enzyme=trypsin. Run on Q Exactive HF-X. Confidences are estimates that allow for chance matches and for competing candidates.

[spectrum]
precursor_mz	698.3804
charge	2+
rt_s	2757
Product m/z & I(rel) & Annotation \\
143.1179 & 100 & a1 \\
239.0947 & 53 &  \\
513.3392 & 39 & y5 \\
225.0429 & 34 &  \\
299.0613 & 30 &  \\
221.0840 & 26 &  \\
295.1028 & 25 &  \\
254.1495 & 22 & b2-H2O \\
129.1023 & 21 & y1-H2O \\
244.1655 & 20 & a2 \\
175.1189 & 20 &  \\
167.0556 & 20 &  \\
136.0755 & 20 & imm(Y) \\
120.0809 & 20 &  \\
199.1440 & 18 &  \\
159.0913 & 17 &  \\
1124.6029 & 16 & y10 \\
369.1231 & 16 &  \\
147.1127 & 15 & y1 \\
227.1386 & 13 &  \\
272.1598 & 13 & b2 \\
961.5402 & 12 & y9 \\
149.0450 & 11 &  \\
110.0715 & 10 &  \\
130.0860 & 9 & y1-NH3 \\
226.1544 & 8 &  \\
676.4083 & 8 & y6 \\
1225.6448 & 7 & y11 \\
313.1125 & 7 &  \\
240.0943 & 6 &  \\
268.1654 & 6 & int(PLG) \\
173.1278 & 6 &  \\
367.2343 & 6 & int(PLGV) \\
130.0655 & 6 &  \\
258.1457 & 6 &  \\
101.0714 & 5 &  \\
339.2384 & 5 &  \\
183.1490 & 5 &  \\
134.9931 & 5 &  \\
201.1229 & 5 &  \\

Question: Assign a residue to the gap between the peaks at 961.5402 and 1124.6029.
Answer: gap=163.0627; residue=tyrosine (Y); residue mass=163.0633

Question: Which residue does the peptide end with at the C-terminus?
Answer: K, that is, lysine.

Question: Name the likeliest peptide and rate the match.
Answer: [Carbamidomethyl]-ITYGDIYPLGVK 85% / none of these 15%

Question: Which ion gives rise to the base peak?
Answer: For m/z 143.1179, the assignment is a1: the first residue (I), charge 1+, minus CO.

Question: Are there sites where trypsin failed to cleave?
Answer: Missed cleavages: none.